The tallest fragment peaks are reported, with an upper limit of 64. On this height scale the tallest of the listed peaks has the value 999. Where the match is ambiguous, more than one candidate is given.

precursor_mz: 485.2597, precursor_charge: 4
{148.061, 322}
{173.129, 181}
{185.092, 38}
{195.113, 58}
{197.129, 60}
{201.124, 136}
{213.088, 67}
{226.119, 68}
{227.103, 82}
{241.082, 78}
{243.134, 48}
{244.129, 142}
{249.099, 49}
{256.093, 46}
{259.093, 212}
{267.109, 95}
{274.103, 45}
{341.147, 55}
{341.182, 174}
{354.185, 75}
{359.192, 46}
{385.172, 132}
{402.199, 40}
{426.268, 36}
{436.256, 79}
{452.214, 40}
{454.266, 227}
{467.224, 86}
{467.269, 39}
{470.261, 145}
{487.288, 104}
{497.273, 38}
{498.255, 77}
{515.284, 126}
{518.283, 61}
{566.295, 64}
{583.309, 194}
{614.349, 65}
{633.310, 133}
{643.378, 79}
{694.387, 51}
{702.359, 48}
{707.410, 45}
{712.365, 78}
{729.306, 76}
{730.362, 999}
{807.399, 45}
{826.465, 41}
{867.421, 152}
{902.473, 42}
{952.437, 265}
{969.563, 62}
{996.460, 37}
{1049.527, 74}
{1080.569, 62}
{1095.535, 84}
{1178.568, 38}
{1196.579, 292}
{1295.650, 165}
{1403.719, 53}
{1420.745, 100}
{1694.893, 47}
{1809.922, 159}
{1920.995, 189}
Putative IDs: {"KDTGIKVTVEHPDKLEE": "99%"}
Modifications: none
Calculated monoisotopic mass: 1937.0106 Da
Share of listed intensity explained: 74%
Bond coverage: 13 of 16
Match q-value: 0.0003
Protein match: Maltose/maltodextrin-binding periplasmic protein (malE, P0AEX9)
Species: Escherichia coli
Observed mass: 1937.010 Da
Order not shown by the fragments: T3-G4, K14-E16
Interpreted peaks: y1 = 148.061, int. VT-CO = 173.129, int. PD-CO = 185.092, int. VT = 201.124, int. PD = 213.088, b2-H2O = 226.119, b2-NH3 = 227.103, int. LE = 243.134, b2 = 244.129, int. EH-H2O = 249.099, int. DTG-H2O = 256.093, y2-H2O = 259.093, int. EH = 267.109, int. DTG = 274.103, int. PDK = 341.182, b4-NH3 = 385.172, b4 = 402.199, int. PDKL = 454.266, int. TVEH = 467.224, a5 = 487.288, b5-H2O = 497.273, b5-NH3 = 498.255, b5 = 515.284, y4 = 518.283, int. PDKLE = 583.309, y5 = 633.310, b6 = 643.378, b13-NH3++ = 702.359, y6 = 730.362, b8-NH3 = 826.465, y7 = 867.421, y8 = 996.460, y9 = 1095.535, y10-H2O = 1178.568, y10 = 1196.579, y11 = 1295.650, b13-NH3 = 1403.719, b13 = 1420.745, y15 = 1694.893, y16 = 1809.922

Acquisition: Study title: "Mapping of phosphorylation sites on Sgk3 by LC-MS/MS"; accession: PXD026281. The sample was prepared from Homo sapiens. Recorded for this sample: strain: HEK 293T cells (expression host); material: purified recombinant Sgk3 protein; extract: GluC digest. Digestion: Glu-C. Analysis was carried out on Q Exactive. Note that fragments of known charge are reported as if singly charged.